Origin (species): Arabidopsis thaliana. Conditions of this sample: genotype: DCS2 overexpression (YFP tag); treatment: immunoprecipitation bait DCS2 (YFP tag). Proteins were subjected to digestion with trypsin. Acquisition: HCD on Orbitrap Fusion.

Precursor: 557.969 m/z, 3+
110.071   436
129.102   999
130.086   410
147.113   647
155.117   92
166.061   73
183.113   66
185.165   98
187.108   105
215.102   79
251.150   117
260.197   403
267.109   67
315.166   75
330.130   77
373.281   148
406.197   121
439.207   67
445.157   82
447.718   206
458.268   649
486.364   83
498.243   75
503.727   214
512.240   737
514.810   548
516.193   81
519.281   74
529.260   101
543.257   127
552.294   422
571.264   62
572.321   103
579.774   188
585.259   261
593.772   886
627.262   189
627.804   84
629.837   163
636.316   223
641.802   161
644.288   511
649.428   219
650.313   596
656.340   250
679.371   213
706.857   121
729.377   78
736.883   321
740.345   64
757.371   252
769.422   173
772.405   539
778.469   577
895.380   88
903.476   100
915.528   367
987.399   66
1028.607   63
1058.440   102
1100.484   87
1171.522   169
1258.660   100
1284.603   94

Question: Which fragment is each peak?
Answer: y1-H2O (129.10), b10++ (593.77), b9++ (512.24), y7++ (458.27), y1 (147.11), b11++ (650.31), y6 (778.47), y8++ (514.81), y13++ (772.41), b6 (644.29), imm(H) (110.07), prec-NH3+++ (552.29), y1-NH3 (130.09), y2 (260.20), y7 (915.53), y12++ (736.88), b10-NH3++ (585.26), b7 (757.37), y5 (649.43), b9-NH3++ (503.73), y11++ (679.37), b8++ (447.72), b6-NH3 (627.26), y10++ (629.84), b11-NH3++ (641.80), y3 (373.28), internal-IHEY (543.26), b12++ (706.86), internal-EYL (406.20), internal-IH (251.15), internal-DV-CO (187.11), y9++ (572.32), b5 (529.26), y10 (1258.66), y4 (486.36), internal-DVDD (445.16), internal-DV (215.10), a7 (729.38), internal-DVD (330.13), b3 (315.17), internal-EYLL (519.28), b8-NH3++ (439.21), internal-HE (267.11), b2-NH3 (183.11), b7-NH3 (740.35), y8 (1028.61)

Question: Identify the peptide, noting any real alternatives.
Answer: KADVDDIHEYLLLK
Match confidence: 99%
Competing matches: none found